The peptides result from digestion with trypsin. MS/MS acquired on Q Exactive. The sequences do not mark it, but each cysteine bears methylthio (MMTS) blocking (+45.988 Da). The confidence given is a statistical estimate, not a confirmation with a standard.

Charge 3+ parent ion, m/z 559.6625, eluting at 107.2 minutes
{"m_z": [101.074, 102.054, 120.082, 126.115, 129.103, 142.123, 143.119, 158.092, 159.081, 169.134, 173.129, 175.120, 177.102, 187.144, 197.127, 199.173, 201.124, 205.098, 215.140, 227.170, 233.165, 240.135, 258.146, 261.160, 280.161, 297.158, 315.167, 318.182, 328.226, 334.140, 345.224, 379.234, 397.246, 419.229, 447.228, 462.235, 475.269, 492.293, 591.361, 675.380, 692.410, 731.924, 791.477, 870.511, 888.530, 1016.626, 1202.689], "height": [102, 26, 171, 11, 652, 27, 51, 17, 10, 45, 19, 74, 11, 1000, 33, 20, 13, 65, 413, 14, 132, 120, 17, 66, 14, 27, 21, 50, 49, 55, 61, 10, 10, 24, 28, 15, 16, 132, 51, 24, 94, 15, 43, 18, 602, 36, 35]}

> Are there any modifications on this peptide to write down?
No, nothing to report.

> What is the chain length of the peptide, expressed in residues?
Residues: 15.

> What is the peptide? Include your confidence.
TLLFGEKPVTVFGIR (99%)

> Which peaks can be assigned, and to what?
102.054 -> imm E, 120.082 -> imm F, 158.092 -> y1-NH3, 173.129 -> int. VT-CO, 175.120 -> y1, 177.102 -> int. FG-CO, 187.144 -> a2, 197.127 -> b2-H2O, 201.124 -> int. VT, 205.098 -> int. FG, 215.140 -> b2, 233.165 -> int. LF-CO, 240.135 -> int. EK-H2O, 258.146 -> int. EK, 261.160 -> int. LF, 297.158 -> int. GEK-H2O, 315.167 -> int. GEK, 318.182 -> int. LFG, 328.226 -> b3, 334.140 -> int. FGE, 345.224 -> y3, 397.246 -> int. PVTV, 462.235 -> int. FGEK, 475.269 -> y4-NH3, 492.293 -> y4, 591.361 -> y5, 675.380 -> y12^2, 692.410 -> y6, 731.924 -> y13^2, 791.477 -> y7, 870.511 -> y8-H2O, 888.530 -> y8, 1016.626 -> y9, 1202.689 -> y11